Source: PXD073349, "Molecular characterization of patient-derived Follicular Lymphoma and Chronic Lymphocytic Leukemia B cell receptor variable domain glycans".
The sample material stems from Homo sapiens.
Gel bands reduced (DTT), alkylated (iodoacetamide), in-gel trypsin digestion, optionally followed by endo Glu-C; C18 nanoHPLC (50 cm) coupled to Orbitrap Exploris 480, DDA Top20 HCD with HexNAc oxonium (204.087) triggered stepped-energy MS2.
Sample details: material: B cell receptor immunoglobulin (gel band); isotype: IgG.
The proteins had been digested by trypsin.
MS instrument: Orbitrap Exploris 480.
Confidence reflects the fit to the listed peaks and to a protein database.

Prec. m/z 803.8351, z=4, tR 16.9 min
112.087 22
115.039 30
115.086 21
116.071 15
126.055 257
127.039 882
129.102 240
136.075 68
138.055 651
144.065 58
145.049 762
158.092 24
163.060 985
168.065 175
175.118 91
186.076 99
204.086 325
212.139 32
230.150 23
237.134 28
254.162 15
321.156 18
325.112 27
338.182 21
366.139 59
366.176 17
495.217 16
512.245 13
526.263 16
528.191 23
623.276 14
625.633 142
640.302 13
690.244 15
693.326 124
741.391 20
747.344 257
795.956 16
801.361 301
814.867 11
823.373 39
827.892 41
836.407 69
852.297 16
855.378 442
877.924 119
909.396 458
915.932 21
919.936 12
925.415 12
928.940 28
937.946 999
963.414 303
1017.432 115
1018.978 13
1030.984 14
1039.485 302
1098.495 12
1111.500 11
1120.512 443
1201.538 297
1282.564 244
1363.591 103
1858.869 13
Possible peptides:
#1 TKPREEQYN(+1540.53)STYR	90%
Modifications: an N-glycan of composition HexNAc2Hex7 on N9
Theoretical neutral mass: 3211.3298 Da
Error: -5.7 ppm
Share of listed intensity explained: 54%
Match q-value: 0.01
Precursor neutral mass: 3211.311 Da
Peak labels:
m/z 175.118: y1
m/z 338.182: y2
m/z 526.263: y4
m/z 640.302: y5
m/z 230.150: b2
m/z 741.391: b6
m/z 158.092: y1-NH3
m/z 321.156: y2-NH3
m/z 623.276: y5-NH3
m/z 212.139: b2-H2O
m/z 138.055: HexNAc fragment
m/z 144.065: HexNAc fragment
m/z 168.065: HexNAc-2H2O
m/z 186.076: HexNAc-H2O
m/z 204.086: HexNAc
m/z 366.139: HexHexNAc
m/z 528.191: Hex2HexNAc
m/z 625.633: Y1+++
m/z 693.326: Y2+++
m/z 747.344: Y3+++
m/z 801.361: Y4+++
m/z 836.407: Y0++
m/z 855.378: Y5+++
m/z 937.946: Y1++
m/z 1039.485: Y2++
m/z 1120.512: Y3++
m/z 1201.538: Y4++
m/z 1282.564: Y5++
m/z 254.162: int. PR
m/z 512.245: int. PREE
m/z 112.087: R-NH3 immonium
m/z 136.075: Y immonium